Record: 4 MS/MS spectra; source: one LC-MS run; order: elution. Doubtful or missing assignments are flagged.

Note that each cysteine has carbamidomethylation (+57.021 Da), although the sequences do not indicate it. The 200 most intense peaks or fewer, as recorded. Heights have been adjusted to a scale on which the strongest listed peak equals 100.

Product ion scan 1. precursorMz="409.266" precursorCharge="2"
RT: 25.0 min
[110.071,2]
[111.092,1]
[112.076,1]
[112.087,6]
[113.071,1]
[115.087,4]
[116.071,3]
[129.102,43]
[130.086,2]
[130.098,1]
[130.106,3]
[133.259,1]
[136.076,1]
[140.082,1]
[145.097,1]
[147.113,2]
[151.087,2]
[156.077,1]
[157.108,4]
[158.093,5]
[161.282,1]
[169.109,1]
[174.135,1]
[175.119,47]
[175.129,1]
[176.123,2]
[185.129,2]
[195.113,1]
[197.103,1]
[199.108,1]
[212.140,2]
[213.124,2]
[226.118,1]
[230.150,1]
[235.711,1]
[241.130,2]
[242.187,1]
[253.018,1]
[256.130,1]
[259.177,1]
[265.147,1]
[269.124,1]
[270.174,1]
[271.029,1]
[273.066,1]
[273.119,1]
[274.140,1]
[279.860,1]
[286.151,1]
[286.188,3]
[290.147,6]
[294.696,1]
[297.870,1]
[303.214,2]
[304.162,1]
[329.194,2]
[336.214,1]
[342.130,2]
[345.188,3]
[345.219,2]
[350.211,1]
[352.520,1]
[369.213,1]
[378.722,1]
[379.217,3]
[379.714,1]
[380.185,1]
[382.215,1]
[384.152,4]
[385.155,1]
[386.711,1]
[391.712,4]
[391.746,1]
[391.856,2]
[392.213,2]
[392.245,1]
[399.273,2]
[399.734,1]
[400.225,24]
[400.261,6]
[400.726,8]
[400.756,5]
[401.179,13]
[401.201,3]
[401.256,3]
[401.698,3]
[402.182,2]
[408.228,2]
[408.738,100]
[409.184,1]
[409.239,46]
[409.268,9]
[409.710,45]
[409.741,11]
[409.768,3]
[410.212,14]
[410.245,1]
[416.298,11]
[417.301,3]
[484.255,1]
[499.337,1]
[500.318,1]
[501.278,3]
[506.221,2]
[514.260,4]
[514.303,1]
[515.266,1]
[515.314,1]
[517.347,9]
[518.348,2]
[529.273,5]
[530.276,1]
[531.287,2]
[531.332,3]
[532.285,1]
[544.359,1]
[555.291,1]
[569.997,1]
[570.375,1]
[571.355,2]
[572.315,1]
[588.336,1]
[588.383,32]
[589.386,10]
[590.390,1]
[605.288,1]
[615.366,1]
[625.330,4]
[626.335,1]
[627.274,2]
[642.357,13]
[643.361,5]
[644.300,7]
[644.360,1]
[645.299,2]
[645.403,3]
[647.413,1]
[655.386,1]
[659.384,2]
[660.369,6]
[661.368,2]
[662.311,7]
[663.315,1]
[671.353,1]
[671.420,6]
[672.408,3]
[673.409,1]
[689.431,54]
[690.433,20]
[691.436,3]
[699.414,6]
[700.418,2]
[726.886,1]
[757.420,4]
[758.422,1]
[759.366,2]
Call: KTATIKR, 98%
What each peak is: immonium R-NH3 at 112.09, y1-H2O at 157.11, y1-NH3 at 158.09, y1 at 175.12, y1 isotope at 176.12, b2-H2O at 212.14, b2-NH3 at 213.12, b2 at 230.15, internal IK at 242.19, internal TAT-H2O at 256.13, y4++ at 259.18, internal TAT at 274.14, y2-NH3 at 286.19, y5++ at 294.70, y2 at 303.21, y6-H2O++ at 336.21, y6++ at 345.22, y3-NH3 at 399.27, precursor-H2O++ at 400.26, precursor-NH3++ at 400.76, precursor-NH3++ isotope at 401.26, precursor++ at 409.27, precursor++ isotope at 409.77, y3 at 416.30, y3 isotope at 417.30, y4-H2O at 499.34, y4-NH3 at 500.32, y4 at 517.35, y4 isotope at 518.35, y5-H2O at 570.38, y5-NH3 at 571.36, y5 at 588.38, y5 isotope at 589.39, y5 2nd isotope at 590.39, y6-H2O at 671.42, y6-NH3 at 672.41, y6-NH3 isotope at 673.41, y6 at 689.43, y6 isotope at 690.43, y6 2nd isotope at 691.44
Likely co-fragmented peptide: RGVSEDR, 2+, precursor 409.71. Ions: y2 at 290.15, y4 at 506.22, b5 at 529.27, y5 at 605.29, b6 at 644.30, y6 at 662.31

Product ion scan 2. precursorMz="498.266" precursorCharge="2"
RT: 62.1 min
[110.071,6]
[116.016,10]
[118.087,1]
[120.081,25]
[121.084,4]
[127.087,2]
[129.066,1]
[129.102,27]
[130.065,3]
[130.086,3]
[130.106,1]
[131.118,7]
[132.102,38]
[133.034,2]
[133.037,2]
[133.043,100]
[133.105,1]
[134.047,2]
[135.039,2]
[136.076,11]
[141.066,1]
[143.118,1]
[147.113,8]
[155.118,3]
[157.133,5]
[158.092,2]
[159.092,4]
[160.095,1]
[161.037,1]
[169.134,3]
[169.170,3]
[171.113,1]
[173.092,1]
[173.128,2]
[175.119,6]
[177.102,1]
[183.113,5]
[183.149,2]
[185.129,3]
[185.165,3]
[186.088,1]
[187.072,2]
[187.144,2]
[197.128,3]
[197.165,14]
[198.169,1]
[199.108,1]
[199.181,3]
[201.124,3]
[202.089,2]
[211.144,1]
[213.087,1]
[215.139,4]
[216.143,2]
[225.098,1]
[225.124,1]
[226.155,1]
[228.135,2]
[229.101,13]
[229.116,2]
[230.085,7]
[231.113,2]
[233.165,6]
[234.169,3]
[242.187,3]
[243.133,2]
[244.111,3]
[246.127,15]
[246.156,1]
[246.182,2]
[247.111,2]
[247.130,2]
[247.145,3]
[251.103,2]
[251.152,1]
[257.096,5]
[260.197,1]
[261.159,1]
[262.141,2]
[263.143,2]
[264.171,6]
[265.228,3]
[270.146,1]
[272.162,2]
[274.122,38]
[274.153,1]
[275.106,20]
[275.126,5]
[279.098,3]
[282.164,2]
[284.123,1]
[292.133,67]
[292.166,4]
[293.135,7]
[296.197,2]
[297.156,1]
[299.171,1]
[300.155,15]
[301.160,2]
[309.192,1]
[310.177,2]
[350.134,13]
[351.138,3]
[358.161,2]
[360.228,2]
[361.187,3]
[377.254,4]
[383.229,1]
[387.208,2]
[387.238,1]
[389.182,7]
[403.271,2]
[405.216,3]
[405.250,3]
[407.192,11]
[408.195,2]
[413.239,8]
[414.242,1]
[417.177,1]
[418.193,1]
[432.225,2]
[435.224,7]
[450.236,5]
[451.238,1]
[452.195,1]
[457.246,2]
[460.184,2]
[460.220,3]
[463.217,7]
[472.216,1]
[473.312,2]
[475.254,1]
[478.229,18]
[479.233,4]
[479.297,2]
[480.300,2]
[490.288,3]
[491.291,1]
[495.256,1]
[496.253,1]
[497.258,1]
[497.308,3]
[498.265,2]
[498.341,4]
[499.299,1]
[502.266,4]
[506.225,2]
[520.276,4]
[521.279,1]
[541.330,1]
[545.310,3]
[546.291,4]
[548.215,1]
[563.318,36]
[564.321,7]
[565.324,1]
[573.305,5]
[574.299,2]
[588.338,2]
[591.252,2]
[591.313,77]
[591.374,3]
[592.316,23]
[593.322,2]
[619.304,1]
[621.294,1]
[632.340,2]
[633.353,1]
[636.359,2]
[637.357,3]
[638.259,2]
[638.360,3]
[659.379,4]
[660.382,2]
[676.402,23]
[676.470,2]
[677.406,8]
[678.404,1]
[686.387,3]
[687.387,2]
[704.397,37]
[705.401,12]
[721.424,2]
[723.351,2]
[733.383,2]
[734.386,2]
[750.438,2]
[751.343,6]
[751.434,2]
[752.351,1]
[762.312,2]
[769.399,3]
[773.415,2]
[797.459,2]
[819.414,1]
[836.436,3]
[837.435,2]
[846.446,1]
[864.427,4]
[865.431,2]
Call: no reliable match

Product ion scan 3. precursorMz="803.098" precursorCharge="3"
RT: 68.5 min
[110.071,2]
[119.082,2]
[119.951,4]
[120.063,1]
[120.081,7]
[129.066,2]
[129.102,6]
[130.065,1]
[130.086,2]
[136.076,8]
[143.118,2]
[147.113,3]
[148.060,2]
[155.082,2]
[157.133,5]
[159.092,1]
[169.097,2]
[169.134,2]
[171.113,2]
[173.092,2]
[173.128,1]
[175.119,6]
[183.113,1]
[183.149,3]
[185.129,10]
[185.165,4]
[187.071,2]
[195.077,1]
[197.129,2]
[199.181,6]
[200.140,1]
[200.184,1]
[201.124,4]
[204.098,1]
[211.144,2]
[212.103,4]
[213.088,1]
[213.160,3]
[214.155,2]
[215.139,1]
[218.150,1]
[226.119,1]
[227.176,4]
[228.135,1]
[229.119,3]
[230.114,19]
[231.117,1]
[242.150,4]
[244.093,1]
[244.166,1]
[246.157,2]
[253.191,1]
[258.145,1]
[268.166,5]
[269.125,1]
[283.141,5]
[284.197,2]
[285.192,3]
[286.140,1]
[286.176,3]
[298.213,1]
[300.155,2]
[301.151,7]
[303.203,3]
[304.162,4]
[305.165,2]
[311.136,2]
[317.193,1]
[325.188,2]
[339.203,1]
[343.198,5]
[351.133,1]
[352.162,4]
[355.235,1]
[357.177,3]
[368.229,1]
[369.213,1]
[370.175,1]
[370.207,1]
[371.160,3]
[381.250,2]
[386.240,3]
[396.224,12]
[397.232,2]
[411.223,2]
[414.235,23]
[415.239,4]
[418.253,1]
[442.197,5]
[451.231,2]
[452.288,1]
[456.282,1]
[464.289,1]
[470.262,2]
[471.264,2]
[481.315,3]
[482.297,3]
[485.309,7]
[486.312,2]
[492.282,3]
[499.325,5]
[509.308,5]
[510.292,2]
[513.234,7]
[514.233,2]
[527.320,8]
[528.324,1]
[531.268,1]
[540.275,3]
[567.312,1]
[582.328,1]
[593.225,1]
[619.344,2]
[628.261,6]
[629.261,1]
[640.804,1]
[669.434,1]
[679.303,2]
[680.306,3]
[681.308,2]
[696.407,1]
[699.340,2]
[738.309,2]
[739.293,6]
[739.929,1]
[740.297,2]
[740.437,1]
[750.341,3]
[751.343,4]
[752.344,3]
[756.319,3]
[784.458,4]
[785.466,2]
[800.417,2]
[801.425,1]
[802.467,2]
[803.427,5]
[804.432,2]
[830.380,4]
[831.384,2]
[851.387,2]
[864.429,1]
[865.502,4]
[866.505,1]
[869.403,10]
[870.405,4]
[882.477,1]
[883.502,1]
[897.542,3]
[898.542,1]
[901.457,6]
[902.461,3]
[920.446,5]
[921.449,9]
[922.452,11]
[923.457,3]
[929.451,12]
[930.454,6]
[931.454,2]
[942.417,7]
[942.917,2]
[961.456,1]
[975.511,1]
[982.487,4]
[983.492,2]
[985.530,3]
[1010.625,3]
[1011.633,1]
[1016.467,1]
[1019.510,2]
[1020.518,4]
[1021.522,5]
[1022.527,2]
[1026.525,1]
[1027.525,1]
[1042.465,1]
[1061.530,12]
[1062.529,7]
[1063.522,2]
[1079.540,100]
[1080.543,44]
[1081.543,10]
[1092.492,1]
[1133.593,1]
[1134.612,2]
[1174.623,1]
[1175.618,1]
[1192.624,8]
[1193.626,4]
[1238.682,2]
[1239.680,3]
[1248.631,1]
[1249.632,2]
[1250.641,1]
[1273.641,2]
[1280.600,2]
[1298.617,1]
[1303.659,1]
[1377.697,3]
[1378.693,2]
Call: not identified

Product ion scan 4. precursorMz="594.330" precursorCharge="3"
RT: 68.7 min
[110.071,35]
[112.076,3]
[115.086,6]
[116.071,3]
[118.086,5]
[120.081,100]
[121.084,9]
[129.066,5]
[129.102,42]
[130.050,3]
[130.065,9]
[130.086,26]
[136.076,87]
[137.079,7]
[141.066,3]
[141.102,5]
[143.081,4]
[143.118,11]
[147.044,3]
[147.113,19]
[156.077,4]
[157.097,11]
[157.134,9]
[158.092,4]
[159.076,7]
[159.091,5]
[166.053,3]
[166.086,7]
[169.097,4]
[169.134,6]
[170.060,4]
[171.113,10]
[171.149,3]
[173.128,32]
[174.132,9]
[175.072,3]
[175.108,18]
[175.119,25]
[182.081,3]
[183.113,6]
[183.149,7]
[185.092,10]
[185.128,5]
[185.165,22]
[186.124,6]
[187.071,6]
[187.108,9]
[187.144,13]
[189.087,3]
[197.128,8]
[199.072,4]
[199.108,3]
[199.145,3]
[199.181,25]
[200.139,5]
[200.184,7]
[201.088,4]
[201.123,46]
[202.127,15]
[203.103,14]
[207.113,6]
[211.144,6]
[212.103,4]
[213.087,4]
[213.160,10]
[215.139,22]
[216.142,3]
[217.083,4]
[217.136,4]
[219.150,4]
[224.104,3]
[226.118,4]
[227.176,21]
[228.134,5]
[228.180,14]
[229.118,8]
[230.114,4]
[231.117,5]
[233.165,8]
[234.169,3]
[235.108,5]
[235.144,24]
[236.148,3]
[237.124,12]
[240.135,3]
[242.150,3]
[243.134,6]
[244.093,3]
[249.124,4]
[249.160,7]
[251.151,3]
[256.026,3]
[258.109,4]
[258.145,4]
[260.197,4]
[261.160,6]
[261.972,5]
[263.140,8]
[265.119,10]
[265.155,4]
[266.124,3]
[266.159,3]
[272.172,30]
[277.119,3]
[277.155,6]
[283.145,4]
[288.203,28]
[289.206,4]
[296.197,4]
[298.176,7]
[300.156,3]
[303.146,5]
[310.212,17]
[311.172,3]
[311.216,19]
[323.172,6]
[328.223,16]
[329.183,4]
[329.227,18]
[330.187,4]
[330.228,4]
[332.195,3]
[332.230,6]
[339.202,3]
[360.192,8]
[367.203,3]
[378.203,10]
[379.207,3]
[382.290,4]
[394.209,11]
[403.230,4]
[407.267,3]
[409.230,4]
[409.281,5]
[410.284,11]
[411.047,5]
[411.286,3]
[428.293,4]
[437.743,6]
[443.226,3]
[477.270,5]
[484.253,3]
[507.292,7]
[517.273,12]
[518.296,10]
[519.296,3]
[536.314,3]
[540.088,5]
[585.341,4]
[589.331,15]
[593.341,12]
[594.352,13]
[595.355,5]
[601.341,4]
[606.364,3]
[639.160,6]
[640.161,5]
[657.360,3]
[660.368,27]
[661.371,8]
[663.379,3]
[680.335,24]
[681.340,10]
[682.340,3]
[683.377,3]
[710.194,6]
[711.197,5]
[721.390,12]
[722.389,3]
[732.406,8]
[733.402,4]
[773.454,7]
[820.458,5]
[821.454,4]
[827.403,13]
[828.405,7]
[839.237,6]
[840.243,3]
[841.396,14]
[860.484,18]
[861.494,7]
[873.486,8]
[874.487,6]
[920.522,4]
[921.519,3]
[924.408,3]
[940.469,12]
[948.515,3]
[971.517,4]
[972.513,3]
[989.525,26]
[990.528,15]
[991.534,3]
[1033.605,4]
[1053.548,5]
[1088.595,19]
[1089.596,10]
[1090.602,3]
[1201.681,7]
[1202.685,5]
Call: TTITYLVESIAAGEGKK, 99%
What each peak is: y1-H2O at 129.10, y1-NH3 at 130.09, immonium Y at 136.08, immonium Y isotope at 137.08, y1 at 147.11, a2 at 175.11, b2-H2O at 185.09, b2 at 203.10, internal GEG at 244.09, internal AGE at 258.11, b3-H2O at 298.18, y3 at 332.23, internal ITY-H2O at 360.19, internal ITY at 378.20, internal ITY isotope at 379.21, internal TYLV at 477.27, y5 at 518.30, y5 isotope at 519.30, y6 at 589.33, y12++ at 601.34, y7 at 660.37, y7 isotope at 661.37, y8 at 773.45, y9 at 860.48, y9 isotope at 861.49, y10-H2O at 971.52, y10-H2O isotope at 972.51, y10 at 989.53, y10 isotope at 990.53, y10 2nd isotope at 991.53, y11 at 1088.60, y11 isotope at 1089.60, y11 2nd isotope at 1090.60, y12 at 1201.68, y12 isotope at 1202.69

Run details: The digest was prepared with trypsin. Which instrument and fragmentation? Orbitrap Exploris 480 and HCD.